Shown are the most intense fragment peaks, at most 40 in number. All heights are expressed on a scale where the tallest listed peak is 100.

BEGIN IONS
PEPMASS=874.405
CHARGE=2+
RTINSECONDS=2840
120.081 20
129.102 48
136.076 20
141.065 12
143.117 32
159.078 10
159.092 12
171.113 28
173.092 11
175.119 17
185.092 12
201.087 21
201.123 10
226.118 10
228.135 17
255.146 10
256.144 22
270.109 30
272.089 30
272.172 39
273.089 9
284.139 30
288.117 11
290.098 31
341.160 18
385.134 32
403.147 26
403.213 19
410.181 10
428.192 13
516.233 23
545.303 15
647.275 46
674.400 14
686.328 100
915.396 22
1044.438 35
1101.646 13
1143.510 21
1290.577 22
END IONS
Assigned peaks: 175.12: y1, 272.17: y2, 403.21: y3, 686.33: y6, 915.40: y8, 1044.44: y9, 1143.51: y10, 1290.58: y11, 171.11: b2, 228.14: b3, 255.15: y2-17, 143.12: a2, 141.07: internal-GT-18, 159.08: internal-GT, 270.11: internal-DGP, 288.12: internal-GTE, 120.08: immonium F
First choice: AVGTEFVENDGPEMPR
Estimated confidence: very strong
Chemical formula: C74H114N20O27S; Theoretical neutral mass: 1746.7883 Da; Intensity explained: 48%; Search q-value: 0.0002; Precursor neutral mass: 1746.795 Da

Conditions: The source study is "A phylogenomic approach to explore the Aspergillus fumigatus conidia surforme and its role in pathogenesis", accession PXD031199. The digest was prepared with trypsin. Tandem mass spectra were obtained on Q Exactive HF.